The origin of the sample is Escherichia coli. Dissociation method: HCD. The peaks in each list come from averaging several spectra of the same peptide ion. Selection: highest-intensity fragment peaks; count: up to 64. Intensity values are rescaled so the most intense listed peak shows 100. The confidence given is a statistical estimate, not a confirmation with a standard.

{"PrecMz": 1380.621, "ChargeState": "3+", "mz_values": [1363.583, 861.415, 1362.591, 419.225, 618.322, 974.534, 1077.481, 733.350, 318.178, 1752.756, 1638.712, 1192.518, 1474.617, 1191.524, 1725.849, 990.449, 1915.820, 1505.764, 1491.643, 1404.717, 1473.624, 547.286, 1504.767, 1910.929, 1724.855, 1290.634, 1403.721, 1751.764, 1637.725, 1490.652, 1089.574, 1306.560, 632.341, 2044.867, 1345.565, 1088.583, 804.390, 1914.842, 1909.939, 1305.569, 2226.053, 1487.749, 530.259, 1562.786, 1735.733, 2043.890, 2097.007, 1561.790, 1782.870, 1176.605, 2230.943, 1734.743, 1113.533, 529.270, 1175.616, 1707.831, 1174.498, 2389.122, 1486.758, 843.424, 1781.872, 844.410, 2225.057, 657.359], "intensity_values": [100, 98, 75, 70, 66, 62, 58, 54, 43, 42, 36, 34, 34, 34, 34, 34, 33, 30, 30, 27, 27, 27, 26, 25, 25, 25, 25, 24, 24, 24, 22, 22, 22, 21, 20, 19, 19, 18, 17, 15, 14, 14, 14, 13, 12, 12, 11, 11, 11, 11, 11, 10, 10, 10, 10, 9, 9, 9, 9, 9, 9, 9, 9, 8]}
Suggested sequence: LGFKGETQINSDLTGYGQWEYNFQGN(deam)NSEGADAQTGNK
Confidence in the match: very low
Other candidates: LGFKGETQINSDLTGYGQWEYN(deam)FQGNNSEGADAQTGNK (very low); LGFKGETQINSDLTGYGQWEYNFQGNN(deam)SEGADAQTGNK (very low)
The site of the modification is ambiguous.
From protein: Outer membrane porin F (ompF, P02931)
Location: 65-102
Taxon: Escherichia coli
Fragment annotation (top candidate): b3 (318.178); y4 (419.225); y5-H2O (529.270); y5-NH3 (530.259); y5 (547.286); y6 (618.322); b6 (632.341); y7 (733.350); y8 (804.390); b8-H2O (843.424); b8-NH3 (844.410); b9 (974.534); y10 (990.449); y11 (1077.481); b10 (1088.583); b10 isotope (1089.574); y12-NH3 (1174.498); b11 (1175.616); b11 isotope (1176.605); y12 (1191.524); y12 isotope (1192.518); b12 (1290.634); y13 (1306.560); y14-H2O (1345.565); y14 (1363.583); b13 (1403.721); b13 isotope (1404.717); y15-H2O (1473.624); y15-NH3 (1474.617); b14-H2O (1486.758); b14-NH3 (1487.749); y15 (1491.643); b14 (1504.767); b14 isotope (1505.764); b15 (1561.790); b15 isotope (1562.786); y16 (1638.712); b16-NH3 (1707.831); b16 (1724.855); b16 isotope (1725.849); y17-H2O (1734.743); y17-NH3 (1735.733); y17 (1752.756); b17 (1781.872); b17 isotope (1782.870); b18 (1909.939); b18 isotope (1910.929); y18 (1915.820); y19 (2044.867); b20 (2225.057); b20 isotope (2226.053); y20 (2230.943)